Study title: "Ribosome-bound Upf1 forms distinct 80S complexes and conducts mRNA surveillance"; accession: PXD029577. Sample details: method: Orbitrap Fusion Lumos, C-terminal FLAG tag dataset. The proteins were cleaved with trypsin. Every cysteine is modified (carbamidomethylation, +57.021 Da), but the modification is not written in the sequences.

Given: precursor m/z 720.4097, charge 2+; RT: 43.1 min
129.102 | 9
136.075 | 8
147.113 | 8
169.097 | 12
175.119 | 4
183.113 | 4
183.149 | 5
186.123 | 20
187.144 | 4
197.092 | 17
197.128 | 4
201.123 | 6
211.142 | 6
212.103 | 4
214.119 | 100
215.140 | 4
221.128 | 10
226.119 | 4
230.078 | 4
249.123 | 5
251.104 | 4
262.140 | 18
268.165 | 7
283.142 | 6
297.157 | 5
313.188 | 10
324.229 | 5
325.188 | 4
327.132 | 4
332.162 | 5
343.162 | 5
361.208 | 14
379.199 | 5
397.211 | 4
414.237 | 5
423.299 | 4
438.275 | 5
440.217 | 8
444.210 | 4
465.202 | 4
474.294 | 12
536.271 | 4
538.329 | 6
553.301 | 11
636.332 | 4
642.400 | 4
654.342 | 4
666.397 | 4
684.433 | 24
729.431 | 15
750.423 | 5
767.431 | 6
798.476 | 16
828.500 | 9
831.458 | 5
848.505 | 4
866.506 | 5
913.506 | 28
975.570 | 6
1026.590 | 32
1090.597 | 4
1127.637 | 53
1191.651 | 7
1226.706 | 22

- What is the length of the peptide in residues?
  13 residues in total.

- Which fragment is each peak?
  {"y1 +K": 147.113, "y2 +D": 262.140, "y3 +V": 361.208, "y4 +L": 474.294, "y6 +PL": 684.433, "y7 +N": 798.476, "y8 +D": 913.506, "y9 +L": 1026.590, "y10 +T": 1127.637, "y11 +V": 1226.706, "b2 +VN": 214.119, "b3 +V": 313.188, "b4 +T": 414.237, "y1-H2O": 129.102, "b2-NH3": 197.092, "b4-NH3": 397.211, "a2": 186.123, "int VT-H2O": 183.113, "int TL-CO": 187.144, "int TL-H2O": 197.128, "int VT": 201.123, "int NP": 212.103, "int TL": 215.140, "int DN": 230.078, "int PLL": 324.229, "int NPL": 325.188, "int DNP": 327.132, "int LDN": 343.162, "int PLLV": 423.299, "int NPLL": 438.275, "int LDNP": 440.217, "int TLDN": 444.210, "int PLLVD": 538.329}

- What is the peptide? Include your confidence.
    VNVTLDNPLLVDK: 0.99

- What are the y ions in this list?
  y1, y2, y3, y4, y6, y7, y8, y9, y10 and y11.

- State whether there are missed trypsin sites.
  Zero.

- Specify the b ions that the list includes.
  b2, b3 and b4.